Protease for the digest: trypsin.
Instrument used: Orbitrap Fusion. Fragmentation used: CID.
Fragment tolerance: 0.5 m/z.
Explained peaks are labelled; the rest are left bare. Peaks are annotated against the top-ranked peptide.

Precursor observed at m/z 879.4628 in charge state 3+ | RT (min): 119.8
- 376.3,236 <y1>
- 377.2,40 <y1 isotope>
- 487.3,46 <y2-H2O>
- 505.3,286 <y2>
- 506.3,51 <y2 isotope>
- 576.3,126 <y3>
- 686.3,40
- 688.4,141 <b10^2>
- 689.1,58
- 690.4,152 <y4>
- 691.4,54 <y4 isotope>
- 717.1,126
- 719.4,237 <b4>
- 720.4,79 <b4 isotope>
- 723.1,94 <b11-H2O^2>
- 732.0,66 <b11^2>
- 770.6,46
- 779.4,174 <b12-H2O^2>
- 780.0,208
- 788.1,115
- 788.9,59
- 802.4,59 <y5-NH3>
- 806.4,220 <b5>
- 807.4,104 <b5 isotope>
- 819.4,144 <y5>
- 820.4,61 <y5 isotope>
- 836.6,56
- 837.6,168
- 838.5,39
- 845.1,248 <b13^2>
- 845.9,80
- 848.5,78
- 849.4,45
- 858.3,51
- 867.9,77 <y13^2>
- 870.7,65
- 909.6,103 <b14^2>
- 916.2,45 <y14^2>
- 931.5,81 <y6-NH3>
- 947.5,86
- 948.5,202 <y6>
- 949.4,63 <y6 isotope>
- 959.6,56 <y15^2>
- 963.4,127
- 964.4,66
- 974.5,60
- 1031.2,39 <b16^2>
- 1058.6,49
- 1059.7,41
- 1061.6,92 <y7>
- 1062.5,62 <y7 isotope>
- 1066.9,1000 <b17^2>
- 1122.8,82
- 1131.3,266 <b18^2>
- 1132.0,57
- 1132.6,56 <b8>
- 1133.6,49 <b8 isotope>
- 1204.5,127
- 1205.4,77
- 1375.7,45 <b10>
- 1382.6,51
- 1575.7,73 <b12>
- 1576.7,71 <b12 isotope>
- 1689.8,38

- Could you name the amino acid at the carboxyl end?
  K, that is, lysine.

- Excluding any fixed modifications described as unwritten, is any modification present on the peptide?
  Yes, it bears a TMT 6/10/11-plex tag on the N-terminus and a TMT 6/10/11-plex tag on K19.

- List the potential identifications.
  1. [+229.1629]-TQFLSPTQNESLLEENAEK[+229.1629] 0.99

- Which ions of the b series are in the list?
  b4, b5, b8, b10, b11, b12, b13, b14, b16, b17 and b18.

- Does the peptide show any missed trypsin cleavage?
  Zero.

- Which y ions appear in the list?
  y1, y2, y3, y4, y5, y6, y7, y13, y14 and y15.